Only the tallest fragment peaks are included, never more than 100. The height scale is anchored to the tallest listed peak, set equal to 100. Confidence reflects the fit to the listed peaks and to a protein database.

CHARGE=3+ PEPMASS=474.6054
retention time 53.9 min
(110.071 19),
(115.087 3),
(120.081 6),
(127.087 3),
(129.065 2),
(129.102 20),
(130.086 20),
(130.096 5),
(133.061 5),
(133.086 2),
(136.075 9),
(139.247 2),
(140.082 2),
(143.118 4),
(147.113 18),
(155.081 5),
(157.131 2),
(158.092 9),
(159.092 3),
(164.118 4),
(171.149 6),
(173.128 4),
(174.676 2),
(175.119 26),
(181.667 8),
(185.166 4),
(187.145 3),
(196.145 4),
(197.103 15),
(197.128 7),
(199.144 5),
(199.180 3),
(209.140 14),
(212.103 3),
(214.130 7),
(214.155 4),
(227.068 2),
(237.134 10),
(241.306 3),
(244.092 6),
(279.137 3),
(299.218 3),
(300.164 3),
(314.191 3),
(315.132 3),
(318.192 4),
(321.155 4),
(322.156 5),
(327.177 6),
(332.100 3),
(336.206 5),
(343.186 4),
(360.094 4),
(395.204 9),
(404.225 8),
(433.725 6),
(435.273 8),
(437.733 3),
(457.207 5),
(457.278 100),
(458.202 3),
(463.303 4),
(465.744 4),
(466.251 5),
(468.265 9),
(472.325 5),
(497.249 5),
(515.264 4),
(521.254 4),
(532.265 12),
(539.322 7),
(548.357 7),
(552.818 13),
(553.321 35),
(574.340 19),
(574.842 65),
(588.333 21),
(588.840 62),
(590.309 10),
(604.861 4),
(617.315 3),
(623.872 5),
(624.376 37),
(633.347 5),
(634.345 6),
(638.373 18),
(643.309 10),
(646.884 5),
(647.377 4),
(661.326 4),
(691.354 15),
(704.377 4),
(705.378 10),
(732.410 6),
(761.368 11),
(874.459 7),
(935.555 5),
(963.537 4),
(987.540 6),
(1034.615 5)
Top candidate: HVVVLITQHGYR (prob. 99%)
Chemical formula: C65H104N20O16 | Monoisotopic mass: 1420.7939 Da | Mass error: +0.3 ppm | Explained intensity: 18% | Backbone bonds with an ion: 8 of 11 | Protein match: 2-C-methyl-D-erythritol 2,4-cyclodiphosphate synthase (ispF, P9WKG5) | Residues: 83-94 | Protein's organism: Mycobacterium tuberculosis | Precursor neutral mass: 1420.794 Da
Explained peaks:
110.07: imm. H
136.08: imm. Y
158.09: y1-NH3
175.12: y1
209.14: a2
237.13: b2
318.19: b3-H2O
321.16: y2-NH3
322.16: y5-NH3++
336.21: b3
395.20: y3
435.27: b4
437.73: y7++
532.27: y4
548.36: b5
761.37: y6
874.46: y7
987.54: y8

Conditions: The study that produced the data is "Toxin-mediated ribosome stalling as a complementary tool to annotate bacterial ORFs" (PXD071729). Organism: Mycobacterium tuberculosis H37Rv. Protease used: trypsin. Instrument | Orbitrap Eclipse.